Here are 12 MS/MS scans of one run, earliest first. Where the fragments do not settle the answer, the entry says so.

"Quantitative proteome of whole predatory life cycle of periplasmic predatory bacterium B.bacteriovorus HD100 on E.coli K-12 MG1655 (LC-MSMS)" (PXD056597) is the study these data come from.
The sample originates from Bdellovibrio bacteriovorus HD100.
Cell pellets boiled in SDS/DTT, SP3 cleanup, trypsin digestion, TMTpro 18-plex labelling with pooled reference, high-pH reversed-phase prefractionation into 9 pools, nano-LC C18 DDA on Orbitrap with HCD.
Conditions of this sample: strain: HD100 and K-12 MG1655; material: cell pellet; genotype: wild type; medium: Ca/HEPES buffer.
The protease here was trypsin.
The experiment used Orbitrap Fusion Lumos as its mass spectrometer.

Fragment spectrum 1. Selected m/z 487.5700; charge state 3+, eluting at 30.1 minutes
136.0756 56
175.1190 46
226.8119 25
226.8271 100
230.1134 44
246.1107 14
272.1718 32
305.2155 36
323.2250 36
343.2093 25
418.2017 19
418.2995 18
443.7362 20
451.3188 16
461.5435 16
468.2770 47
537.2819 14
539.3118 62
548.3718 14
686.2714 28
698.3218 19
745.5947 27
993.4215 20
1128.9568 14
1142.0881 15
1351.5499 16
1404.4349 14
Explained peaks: nothing assigned
Best hit: unassigned

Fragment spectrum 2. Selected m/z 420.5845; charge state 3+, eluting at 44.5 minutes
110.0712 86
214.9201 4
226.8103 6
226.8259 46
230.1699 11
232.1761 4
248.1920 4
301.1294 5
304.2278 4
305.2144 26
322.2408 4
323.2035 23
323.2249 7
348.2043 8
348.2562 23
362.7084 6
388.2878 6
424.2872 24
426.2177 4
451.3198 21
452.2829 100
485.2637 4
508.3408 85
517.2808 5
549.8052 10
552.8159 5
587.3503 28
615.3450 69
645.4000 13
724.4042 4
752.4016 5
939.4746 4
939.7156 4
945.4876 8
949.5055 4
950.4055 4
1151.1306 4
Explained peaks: nothing assigned
Best hit: unassigned

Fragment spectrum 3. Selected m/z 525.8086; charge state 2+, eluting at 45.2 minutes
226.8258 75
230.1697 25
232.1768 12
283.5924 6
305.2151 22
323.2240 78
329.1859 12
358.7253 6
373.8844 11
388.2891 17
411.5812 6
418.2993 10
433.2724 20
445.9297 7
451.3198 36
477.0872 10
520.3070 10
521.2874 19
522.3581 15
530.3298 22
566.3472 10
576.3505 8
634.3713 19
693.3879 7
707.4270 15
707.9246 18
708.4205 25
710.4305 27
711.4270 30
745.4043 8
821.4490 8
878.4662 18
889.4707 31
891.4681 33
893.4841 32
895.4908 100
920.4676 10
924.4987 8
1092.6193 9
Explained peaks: nothing assigned
Best hit: no reliable match

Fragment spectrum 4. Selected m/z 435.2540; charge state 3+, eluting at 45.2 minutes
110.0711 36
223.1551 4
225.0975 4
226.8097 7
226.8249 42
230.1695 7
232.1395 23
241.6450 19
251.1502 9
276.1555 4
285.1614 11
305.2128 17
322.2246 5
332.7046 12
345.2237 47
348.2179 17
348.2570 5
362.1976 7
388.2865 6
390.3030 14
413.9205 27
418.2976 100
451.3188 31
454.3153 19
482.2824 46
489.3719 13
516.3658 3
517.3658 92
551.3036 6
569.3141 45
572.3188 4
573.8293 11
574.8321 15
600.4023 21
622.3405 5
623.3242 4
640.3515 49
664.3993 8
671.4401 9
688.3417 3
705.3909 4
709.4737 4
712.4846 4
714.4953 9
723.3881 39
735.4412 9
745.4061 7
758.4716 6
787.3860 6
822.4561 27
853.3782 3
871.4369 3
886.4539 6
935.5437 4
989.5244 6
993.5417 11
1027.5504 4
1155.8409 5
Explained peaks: nothing assigned
Best hit: no peptide assigned

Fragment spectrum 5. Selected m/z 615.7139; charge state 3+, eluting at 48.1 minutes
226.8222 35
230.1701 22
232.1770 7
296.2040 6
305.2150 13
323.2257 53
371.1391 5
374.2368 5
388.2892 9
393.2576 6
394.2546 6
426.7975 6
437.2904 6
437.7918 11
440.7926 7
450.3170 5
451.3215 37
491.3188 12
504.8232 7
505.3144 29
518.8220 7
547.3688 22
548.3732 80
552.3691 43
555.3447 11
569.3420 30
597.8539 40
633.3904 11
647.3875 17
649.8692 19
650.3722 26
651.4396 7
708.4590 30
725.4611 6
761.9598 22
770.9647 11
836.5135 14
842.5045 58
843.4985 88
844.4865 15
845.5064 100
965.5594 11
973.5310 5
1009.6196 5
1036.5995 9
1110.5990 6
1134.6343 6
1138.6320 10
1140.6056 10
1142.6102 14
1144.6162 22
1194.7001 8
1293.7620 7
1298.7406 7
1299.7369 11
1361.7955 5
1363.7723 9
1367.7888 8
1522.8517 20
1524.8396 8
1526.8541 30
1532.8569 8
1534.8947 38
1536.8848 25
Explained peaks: nothing assigned
Best hit: unassigned

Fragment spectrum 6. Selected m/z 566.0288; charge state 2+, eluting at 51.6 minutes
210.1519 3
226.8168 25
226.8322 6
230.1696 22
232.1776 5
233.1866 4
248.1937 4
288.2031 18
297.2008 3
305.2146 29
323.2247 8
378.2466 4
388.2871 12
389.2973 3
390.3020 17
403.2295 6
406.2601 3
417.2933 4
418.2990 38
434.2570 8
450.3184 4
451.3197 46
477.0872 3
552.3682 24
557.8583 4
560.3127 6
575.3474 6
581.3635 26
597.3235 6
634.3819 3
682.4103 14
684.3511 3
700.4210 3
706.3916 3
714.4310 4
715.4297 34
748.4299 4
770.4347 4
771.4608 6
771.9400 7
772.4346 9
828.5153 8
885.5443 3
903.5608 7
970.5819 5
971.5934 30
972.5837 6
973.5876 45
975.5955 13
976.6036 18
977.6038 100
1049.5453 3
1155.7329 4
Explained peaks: nothing assigned
Best hit: unidentified

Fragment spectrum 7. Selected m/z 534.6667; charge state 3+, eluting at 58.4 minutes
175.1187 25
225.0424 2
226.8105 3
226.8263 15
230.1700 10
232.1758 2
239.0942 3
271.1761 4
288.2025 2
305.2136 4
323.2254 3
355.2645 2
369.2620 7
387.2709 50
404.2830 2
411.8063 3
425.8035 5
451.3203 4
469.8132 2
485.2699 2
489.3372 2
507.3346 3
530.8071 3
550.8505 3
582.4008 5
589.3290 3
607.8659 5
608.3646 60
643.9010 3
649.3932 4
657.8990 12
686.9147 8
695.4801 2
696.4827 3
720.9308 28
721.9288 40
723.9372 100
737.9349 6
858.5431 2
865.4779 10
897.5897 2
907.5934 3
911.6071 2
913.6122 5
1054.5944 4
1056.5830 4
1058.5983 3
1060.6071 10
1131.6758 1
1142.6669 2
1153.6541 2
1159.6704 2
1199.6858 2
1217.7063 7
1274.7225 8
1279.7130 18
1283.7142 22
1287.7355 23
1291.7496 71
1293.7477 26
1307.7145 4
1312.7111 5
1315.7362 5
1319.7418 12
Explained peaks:
175.1187: y1 +R
387.2709: y3 +LV
589.3290: y5 +SD
865.4779: y7 +YI
369.2620: b1^2 +(+304.21)-K(+304.21)
507.3346: b3^2 +YI
550.8505: b4^2 +S
608.3646: b5^2 +D
485.2699: y4-17
305.2136: intact tag
Best hit: (+304.21)-K(+304.21)YISDLVR
Estimated confidence: toss-up
Other possibilities: (+304.21)-K(+304.21)YISDVLR [long shot]
The order of two neighbouring residues is in doubt.

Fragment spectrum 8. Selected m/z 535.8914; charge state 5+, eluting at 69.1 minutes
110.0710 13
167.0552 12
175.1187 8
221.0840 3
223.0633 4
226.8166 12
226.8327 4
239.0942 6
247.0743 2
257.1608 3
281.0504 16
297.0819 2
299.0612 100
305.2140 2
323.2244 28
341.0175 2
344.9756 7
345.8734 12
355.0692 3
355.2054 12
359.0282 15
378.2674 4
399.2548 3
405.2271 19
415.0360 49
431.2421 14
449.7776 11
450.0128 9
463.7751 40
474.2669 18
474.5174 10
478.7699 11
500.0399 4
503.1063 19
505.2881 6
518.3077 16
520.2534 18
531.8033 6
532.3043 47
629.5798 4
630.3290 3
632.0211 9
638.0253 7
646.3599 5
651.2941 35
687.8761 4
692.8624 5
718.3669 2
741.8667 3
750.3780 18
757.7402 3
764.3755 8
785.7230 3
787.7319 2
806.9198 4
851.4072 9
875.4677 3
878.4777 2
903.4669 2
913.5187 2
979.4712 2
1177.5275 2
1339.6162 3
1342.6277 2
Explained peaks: nothing assigned
Best hit: no confident match

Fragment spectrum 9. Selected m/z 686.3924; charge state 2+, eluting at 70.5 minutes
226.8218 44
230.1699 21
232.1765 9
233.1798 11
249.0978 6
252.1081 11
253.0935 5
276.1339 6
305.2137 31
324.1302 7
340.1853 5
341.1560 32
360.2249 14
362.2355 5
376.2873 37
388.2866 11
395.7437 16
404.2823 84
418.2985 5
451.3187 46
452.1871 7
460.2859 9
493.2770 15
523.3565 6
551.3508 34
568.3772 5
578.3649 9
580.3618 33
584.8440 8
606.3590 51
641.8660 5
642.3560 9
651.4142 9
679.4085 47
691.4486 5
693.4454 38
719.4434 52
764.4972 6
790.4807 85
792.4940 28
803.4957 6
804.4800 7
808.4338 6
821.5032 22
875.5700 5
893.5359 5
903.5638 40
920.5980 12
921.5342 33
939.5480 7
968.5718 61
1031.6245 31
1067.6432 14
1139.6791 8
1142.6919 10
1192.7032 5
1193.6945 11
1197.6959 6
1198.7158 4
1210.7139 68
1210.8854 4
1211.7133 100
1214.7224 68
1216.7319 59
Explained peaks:
341.1560: y3 +HNA
362.2355: b1 +(+304.21)-G
493.2770: b2 +M
606.3590: b3 +L
719.4434: b4 +I
790.4807: b5 +A
903.5638: b6 +L
1031.6245: b7 +Q
584.8440: b8^2 +H
641.8660: b9^2 +N
324.1302: y3-17
452.1871: y4-17
578.3649: a3
691.4486: a4
875.5700: a6
305.2137: intact tag
Best hit: (+304.21)-GMLIALQHNA
Estimated confidence: near certain
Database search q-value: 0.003
From protein: Type III pantothenate kinase (coaX, Q6MHI0)

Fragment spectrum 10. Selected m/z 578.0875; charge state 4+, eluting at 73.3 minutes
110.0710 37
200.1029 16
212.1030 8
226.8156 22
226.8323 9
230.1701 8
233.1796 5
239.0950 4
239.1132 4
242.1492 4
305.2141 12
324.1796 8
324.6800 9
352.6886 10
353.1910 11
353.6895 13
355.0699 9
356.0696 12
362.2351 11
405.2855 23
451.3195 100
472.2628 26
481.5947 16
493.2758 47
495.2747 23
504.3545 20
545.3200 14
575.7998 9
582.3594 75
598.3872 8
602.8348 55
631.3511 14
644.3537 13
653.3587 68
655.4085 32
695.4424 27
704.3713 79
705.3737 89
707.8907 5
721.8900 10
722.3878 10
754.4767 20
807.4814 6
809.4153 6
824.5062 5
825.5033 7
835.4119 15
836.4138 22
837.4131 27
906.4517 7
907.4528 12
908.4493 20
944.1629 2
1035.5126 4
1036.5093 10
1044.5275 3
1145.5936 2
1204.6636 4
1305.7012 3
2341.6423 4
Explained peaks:
451.3195: y1 +K(+304.21)
598.3872: y2 +F
655.4085: y3 +G
754.4767: y4 +V
545.3200: b7^2
1204.6636: b8 +D
602.8348: b8^2
1305.7012: b9 +T
653.3587: b9^2
721.8900: b10^2 +H
481.5947: b10^3
644.3537: b9-18^2
110.0710: immonium H
305.2141: intact tag
722.3878: b10^2 13C
Best hit: (+304.21)-RPFVIGDDTHLVGFK(+304.21)
Estimated confidence: very likely
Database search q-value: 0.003
From protein: Putative arsenate reductase (Bd0355, Q6MQV1)
Likely co-fragmented peptide: (+304.21)-GMPGGMAQLMK(+304.21) (3+, m/z 576.99): b2 493.2758, y2 582.3594, y3 695.4424, b5 704.3713, b6 835.4119, b7 906.4517

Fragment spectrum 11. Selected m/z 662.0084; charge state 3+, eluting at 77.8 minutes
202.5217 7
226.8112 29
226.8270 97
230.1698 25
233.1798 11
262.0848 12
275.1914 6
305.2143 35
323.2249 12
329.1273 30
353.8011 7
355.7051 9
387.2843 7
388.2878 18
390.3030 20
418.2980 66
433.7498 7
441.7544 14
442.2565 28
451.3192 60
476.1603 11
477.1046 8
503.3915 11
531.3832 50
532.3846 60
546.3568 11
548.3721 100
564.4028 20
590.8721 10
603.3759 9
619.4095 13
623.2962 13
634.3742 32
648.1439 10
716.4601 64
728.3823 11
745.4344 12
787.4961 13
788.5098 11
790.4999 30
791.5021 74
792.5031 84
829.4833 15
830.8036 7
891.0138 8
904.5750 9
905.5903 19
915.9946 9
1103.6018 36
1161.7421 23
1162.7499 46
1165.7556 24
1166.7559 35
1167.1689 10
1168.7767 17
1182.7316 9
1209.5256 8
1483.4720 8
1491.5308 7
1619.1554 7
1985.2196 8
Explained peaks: nothing assigned
Best hit: no confident match

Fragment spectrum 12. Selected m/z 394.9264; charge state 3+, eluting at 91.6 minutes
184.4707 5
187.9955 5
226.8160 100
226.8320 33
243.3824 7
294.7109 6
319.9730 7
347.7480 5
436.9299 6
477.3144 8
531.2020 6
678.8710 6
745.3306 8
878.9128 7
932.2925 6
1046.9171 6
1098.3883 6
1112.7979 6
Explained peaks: nothing assigned
Best hit: no peptide assigned